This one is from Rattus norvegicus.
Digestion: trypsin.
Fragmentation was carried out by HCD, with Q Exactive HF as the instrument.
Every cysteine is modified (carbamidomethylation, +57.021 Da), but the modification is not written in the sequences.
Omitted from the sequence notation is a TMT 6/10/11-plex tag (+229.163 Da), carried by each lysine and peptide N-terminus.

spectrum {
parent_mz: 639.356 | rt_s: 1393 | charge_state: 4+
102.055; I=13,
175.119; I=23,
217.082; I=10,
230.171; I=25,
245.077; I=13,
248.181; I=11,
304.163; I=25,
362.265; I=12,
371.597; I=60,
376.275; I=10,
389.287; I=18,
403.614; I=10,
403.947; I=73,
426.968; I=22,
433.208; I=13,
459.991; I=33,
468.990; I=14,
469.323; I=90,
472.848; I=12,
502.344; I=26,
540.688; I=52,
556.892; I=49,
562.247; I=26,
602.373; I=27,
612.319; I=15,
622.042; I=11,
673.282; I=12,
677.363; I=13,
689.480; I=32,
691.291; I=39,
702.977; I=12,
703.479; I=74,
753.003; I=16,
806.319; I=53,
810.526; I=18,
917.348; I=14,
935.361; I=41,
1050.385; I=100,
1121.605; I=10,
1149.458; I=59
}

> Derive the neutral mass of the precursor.
From (m/z − 1.00728) × 4 we get 2553.395 Da.

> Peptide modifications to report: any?
The answer is no.

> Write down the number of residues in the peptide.
The peptide is 16 residues long.

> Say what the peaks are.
[(175.119, "y1 +R"), (304.163, "y2 +E"), (433.208, "y3 +E"), (562.247, "y4 +E"), (691.291, "y5 +E"), (806.319, "y6 +D"), (935.361, "y7 +E"), (1050.385, "y8 +D"), (1149.458, "y9 +V"), (472.848, "b2^2 +KK"), (556.892, "b4^2 +PA"), (371.597, "b4^3"), (403.947, "b5^3 +P"), (703.479, "b7^2 +PV"), (469.323, "b7^3"), (502.344, "b8^3 +V"), (810.526, "b9^2 +D"), (540.688, "b9^3"), (622.042, "b11^3 +ED"), (917.348, "y7-18"), (217.082, "DE-28 internal"), (245.077, "DE internal"), (102.055, "E immonium"), (230.171, "intact tag")]

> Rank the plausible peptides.
1) KKPAPPVVDEDEEEER (prob. 0.99)

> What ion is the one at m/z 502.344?
m/z 502.344 is identified as b8^3, representing the first 8 residues (KKPAPPVV), charge 3+.

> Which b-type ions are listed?
b2, b4, b5, b7, b8, b9 and b11.

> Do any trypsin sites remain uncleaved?
1; cleavage was missed after K1.